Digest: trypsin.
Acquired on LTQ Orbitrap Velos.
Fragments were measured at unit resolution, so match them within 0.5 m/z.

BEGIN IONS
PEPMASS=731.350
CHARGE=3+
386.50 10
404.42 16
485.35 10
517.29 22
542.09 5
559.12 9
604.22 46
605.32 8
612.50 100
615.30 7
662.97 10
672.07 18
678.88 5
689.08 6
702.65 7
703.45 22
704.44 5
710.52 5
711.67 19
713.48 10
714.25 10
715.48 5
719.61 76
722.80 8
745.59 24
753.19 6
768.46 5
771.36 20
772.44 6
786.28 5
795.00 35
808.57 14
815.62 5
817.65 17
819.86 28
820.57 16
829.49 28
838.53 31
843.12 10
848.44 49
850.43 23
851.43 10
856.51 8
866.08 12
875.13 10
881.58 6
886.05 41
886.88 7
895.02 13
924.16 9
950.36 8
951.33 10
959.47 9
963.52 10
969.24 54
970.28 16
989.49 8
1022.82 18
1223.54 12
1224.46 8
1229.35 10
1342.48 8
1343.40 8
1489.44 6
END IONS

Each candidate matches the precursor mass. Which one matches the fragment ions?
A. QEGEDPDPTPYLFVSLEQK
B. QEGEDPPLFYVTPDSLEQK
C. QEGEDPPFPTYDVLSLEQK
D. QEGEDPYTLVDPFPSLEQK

Best fit: A
b and y ions that find a matching peak: 19 for A, 10 for B, 8 for C and 8 for D.

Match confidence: 99%
Peaks accounted for: y10++ (612.50) | b9 (969.24) | y5 (604.22) | b16-H2O++ (886.05) | b14++ (795.00) | b15++ (838.53) | b15-H2O++ (829.49) | b13++ (745.59) | y7 (850.43) | y4 (517.29) | y6 (703.45) | b7 (771.36) | y12++ (711.67) | b12++ (672.07) | y14++ (817.65) | b9 13C (970.28) | y3 (404.42) | y14-H2O++ (808.57) | b16++ (895.02) | y10 (1223.54) | y15-H2O++ (866.08) | b11 (1229.35) | b9-H2O (951.33) | y11++ or b12-H2O++ (662.97) | b9++ (485.35) | y8 (963.52) | y15++ (875.13) | y7 13C (851.43) | b5 (559.12) | y10 13C (1224.46) | b12 (1342.48) | y5 13C (605.32) | b12 13C (1343.40) | b17-H2O++ (950.36) | b11++ (615.30) | b7-H2O (753.19) | b13 (1489.44) | b7 13C (772.44) | b5-NH3 (542.09) | y6 13C (704.44)